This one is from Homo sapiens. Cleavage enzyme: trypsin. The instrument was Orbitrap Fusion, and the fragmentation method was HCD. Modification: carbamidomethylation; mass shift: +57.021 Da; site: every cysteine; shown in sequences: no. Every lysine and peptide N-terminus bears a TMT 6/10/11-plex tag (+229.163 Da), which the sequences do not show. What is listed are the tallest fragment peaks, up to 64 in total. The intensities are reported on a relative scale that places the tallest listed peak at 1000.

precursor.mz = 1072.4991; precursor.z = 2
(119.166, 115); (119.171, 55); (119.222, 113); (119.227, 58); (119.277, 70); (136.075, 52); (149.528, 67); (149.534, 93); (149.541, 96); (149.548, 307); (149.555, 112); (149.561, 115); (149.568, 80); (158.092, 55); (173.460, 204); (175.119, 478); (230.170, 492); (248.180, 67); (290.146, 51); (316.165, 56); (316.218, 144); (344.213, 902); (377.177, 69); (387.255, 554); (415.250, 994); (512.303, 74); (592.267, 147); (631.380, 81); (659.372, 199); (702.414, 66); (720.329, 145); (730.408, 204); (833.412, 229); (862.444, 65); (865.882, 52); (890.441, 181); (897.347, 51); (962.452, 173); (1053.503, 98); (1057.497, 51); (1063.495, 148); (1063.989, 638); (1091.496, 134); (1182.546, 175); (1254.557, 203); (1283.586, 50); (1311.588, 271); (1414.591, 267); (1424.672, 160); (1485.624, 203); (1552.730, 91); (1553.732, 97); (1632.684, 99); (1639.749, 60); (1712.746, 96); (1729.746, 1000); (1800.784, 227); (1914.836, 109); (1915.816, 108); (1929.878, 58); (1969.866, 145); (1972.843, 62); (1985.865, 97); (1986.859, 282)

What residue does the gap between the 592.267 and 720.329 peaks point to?
Difference 128.062, in line with glutamine (Q) (residue mass 128.059).

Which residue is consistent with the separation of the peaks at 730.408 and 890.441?
The two peaks differ by 160.033; this matches cysteine (C) with carbamidomethylation, residue mass 160.031.

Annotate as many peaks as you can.
175.119 y1 +R | 290.146 y2 +D | 377.177 y3 +S | 592.267 y5 +SQ | 720.329 y6 +Q | 833.412 y7 +I | 962.452 y8 +E | 1091.496 y9 +E | 1254.557 y10 +Y | 1414.591 y11 +C | 1485.624 y12 +A | 1632.684 y13 +F | 1729.746 y14 +P | 1800.784 y15 +A | 344.213 b1 +N | 415.250 b2 +A | 512.303 b3 +P | 659.372 b4 +F | 730.408 b5 +A | 890.441 b6 +C | 1053.503 b7 +Y | 1182.546 b8 +E | 1311.588 b9 +E | 1424.672 b10 +I | 1552.730 b11 +Q | 1639.749 b12 +S | 1969.866 b15 +QSD | 158.092 y1-NH3 | 316.218 a1 | 387.255 a2 | 631.380 a4 | 702.414 a5 | 862.444 a6 | 1283.586 a9 | 1063.495 p-H2O++ | 1063.989 p-NH3++ | 316.165 internal APF | 136.075 imm. Y | 230.170 cleaved tag | 1553.732 b11 13C

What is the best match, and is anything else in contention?
NAPFACYEEIQSQSDR
Confidence in the match: confident
Alternative assignments: none

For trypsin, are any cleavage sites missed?
No.

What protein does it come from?
Disintegrin and metalloproteinase domain-containing protein 32 (ADAM32, Q8TC27), residues 512 to 527.